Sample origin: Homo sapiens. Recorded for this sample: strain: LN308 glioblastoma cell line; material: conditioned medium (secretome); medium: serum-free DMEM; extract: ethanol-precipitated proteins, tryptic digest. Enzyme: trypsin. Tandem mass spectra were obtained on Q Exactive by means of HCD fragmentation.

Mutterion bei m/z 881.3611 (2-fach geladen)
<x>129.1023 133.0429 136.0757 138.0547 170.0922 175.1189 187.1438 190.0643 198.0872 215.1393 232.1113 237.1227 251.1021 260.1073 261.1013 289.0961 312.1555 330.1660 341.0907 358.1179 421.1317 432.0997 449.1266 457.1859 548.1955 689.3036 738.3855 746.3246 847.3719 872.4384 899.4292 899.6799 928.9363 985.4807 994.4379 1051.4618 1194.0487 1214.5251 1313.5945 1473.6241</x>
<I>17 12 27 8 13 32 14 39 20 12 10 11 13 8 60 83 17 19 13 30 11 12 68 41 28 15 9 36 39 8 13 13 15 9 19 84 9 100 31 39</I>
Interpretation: [Carbamidomethyl]-C[Carbamidomethyl]AC[Carbamidomethyl]VYGFTGPQC[Carbamidomethyl]ER
Probability: 70%
Identified fragments: 1214.53 y10; 1051.46 y9; 289.10 b2; 449.13 b3; 261.10 a2; 190.06 a1; 847.37 y7; 1473.62 y12; 746.32 y6; 175.12 y1; 1313.59 y11; 548.20 b4; 136.08 immonium Y; 994.44 y8; 689.30 y5; 133.04 immonium C(cam); 421.13 a3; 232.11 internal-C[Carbamidomethyl]V-28; 260.11 internal-C[Carbamidomethyl]V